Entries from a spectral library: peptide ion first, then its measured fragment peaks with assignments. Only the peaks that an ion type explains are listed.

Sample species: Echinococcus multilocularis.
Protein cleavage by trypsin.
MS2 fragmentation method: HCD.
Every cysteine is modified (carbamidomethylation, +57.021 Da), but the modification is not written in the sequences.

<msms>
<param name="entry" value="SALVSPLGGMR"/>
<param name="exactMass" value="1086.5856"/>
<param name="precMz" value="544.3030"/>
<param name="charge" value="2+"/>
<mzs>86.097 104.053 131.081 159.077 175.119 183.149 185.165 211.145 213.160 272.160 420.203 630.338 717.369 816.440</mzs>
<intensities>100.0 8.3 11.9 24.6 15.5 12.0 18.4 5.7 6.3 42.5 7.7 34.4 56.4 30.4</intensities>
<annotation>"L/I immonium" "M immonium" "a2" "b2" "y1" "internal PL-CO" "internal LV-CO" "internal PL" "internal LV" "b3" "y4" "y6" "y7" "y8"</annotation>
</msms>
Certainty: confident, 99%

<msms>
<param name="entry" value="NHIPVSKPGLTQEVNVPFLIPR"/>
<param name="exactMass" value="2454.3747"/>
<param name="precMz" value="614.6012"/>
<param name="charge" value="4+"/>
<mzs>175.120 214.119 216.135 217.134 235.083 245.128 252.109 255.145 272.172 347.182 348.164 358.212 365.193 371.735 385.256 412.254 498.340 561.309 626.313 636.854 645.410 701.382 742.461 750.910 807.928 955.571</mzs>
<intensities>7.0 5.2 4.7 19.5 20.3 16.8 87.3 12.5 16.7 8.5 9.9 14.9 72.2 22.1 8.9 3.2 31.8 3.7 4.8 3.7 27.5 6.2 100.0 3.3 4.1 6.9</intensities>
<annotation>"y1" "internal VN" "internal SK" "internal PF-CO" "b2-NH3" "internal PF" "b2" "y2-NH3" "y2" "b3-H2O" "b3-NH3" "internal PFL" "b3" "y6²⁺" "y3" "internal PVSK" "y4" "b5" "internal PGLTQE" "b12²⁺" "y5" "b13²⁺" "y6" "b14²⁺" "b15²⁺" "y8"</annotation>
</msms>
Certainty: confident, 99%

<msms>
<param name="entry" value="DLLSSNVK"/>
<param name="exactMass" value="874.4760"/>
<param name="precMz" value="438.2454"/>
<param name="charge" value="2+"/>
<mzs>72.082 84.081 86.097 87.056 88.040 129.102 130.086 147.113 201.123 202.082 229.118 246.182 289.114 343.199 360.226 388.182 402.196 447.258 516.279 534.288 629.359 647.372</mzs>
<intensities>1.8 2.7 35.2 6.9 2.6 3.7 2.5 5.3 100.0 2.9 17.1 5.9 5.5 2.0 2.7 5.3 3.2 5.8 2.0 23.3 2.9 17.5</intensities>
<annotation>"V immonium" "K-NH3 immonium" "L/I immonium" "N immonium" "a1" "y1-H2O" "y1-NH3" "y1" "a2" "internal SN" "b2" "y2" "internal SSN" "y3-NH3" "y3" "internal SSNV" "internal LSSN" "y4" "y5-H2O" "y5" "y6-H2O" "y6"</annotation>
</msms>
Certainty: confident, 99%

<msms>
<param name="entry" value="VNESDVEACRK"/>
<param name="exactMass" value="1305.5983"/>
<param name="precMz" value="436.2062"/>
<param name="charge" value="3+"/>
<mzs>102.055 129.102 130.087 147.113 197.092 214.118 216.098 226.083 244.092 381.699 439.214 463.244 482.728 534.281 538.246 547.250 595.755 604.270 645.311 663.323 762.390 877.420 964.450</mzs>
<intensities>37.4 34.7 12.5 13.1 16.7 25.2 32.6 20.7 32.3 26.9 19.2 21.6 37.4 68.0 24.0 17.7 23.6 18.6 12.9 100.0 39.5 36.8 56.6</intensities>
<annotation>"E immonium" "y1-H2O" "y1-NH3" "y1" "b2-NH3" "b2" "internal NE-CO" "internal NE-H2O" "internal NE" "y6²⁺" "y7²⁺" "y3" "y8²⁺" "y4" "y9-H2O²⁺" "y9²⁺" "y10-NH3²⁺" "y10²⁺" "y5-H2O" "y5" "y6" "y7" "y8"</annotation>
</msms>
Certainty: confident, 99%